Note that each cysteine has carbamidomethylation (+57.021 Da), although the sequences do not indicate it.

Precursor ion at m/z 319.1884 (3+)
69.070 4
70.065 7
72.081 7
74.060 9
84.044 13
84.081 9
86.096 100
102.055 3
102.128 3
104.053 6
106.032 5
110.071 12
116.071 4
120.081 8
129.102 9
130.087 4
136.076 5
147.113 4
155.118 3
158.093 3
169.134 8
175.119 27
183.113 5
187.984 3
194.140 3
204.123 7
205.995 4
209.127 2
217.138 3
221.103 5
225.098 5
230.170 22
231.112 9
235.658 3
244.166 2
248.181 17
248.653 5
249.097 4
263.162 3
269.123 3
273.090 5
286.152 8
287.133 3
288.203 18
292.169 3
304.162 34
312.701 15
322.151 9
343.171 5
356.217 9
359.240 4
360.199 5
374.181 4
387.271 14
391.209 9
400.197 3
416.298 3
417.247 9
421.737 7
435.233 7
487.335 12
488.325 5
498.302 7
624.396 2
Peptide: LMSHALRK
Match probability: 0.99
Lower-ranked matches: none close
Mods: none | Formula: C41H74N14O10S | Monoisotopic mass: 954.5433 Da | Explained intensity: 37% | Bond coverage: 6 of 7 | Order not shown by the fragments: L6-R7
Ions assigned: y1++ at 74.060; imm. K-NH3 at 84.081; imm. L/I at 86.096; imm. M at 104.053; imm. H at 110.071; y1-H2O+ at 129.102; y1-NH3+ at 130.087; y1+ at 147.113; a2+ at 217.138; y4-NH3++ at 235.658; y5++ at 312.701; y6++ at 356.217; y3+ at 416.298; y7++ at 421.737; y4+ at 487.335; y5+ at 624.396

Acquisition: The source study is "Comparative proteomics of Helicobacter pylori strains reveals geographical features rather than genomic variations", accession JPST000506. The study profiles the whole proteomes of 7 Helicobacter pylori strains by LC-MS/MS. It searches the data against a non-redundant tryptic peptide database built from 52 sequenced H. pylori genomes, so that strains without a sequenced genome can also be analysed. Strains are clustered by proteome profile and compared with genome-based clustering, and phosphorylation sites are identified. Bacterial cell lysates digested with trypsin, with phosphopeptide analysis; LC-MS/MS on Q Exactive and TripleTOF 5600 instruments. The proteins were cleaved with trypsin.